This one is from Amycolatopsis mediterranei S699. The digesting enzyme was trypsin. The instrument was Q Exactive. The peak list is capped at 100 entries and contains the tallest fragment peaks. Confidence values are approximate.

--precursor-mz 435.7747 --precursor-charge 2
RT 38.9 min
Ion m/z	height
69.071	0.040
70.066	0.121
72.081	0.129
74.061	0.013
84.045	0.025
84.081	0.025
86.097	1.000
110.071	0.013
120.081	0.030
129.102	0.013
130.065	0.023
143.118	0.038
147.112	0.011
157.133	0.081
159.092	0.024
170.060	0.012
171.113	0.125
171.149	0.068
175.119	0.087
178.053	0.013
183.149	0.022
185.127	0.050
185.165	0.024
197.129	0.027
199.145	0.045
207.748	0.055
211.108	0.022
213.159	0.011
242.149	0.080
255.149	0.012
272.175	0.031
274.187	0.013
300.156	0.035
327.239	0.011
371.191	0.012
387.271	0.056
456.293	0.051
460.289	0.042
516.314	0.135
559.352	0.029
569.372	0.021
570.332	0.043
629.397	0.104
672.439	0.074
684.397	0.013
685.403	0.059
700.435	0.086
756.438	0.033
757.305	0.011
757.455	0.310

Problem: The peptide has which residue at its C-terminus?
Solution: R (arginine).

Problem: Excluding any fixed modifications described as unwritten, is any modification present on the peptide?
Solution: No reportable modification.

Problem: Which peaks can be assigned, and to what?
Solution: 175.119 [y1 +R], 274.187 [y2 +V], 387.271 [y3 +I], 516.314 [y4 +E], 629.397 [y5 +L], 700.435 [y6 +A], 757.455 [y7 +G], 171.113 [b2 +IG], 242.149 [b3 +A], 143.118 [a2], 157.133 [int(AL-CO)], 185.127 [int(AL)], 185.165 [int(IV-CO)], 213.159 [int(IV)], 371.191 [int(GALE)], 72.081 [imm. V], 84.045 [imm. E-H2O], 86.097 [imm. L/I]

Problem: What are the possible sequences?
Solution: IGALEIVR
Estimated confidence: 0.99
Next best: none in contention